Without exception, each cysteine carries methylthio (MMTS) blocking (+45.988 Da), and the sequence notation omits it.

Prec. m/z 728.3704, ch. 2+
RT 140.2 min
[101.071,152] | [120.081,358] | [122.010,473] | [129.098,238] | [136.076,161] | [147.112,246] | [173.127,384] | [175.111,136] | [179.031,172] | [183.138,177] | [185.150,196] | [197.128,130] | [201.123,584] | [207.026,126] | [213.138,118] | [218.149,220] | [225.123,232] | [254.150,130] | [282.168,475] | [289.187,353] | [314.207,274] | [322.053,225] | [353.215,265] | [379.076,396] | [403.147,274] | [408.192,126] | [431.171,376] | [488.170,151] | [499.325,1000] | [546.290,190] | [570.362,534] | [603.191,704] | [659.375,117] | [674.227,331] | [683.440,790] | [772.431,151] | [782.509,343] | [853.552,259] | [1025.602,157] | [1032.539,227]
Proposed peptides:
1. (pyro)-QLGCGDAVLAPIAAK (almost certain)
PTMs: cyclisation to pyroglutamate on the N-terminus | Formula: C63H106N16O19S2 | Monoisotopic mass: 1454.7262 Da | Error: +0.1 ppm | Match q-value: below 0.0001 | Order taken from the database: Q1-L2, G3-C4, P11-I12
Annotated peaks: y5 at 499.33 | y7 at 683.44 | b6 at 603.19 | y2-NH3 at 201.12 | y6 at 570.36 | int(GCGD) at 379.08 | y3 at 289.19 | y8 at 782.51 | b7 at 674.23 | int(APIA) at 353.22 | y9 at 853.55 | y1 at 147.11 | b2 at 225.12 | int(CGD) at 322.05 | y2 at 218.15 | int(GC-CO) at 179.03 | y11 at 1025.60 | Q immonium at 101.07 | b5 at 488.17 | a2 at 197.13 | a3 at 254.15 | int(GC) at 207.03

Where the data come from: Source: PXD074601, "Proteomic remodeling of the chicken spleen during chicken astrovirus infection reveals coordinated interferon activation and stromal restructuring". The sample is from Gallus gallus. Recorded for this sample: strain: specific-pathogen-free White Leghorn; material: spleen; time: 4 days post-infection. Protein digestion was performed with trypsin. Spectrometer: Q Exactive.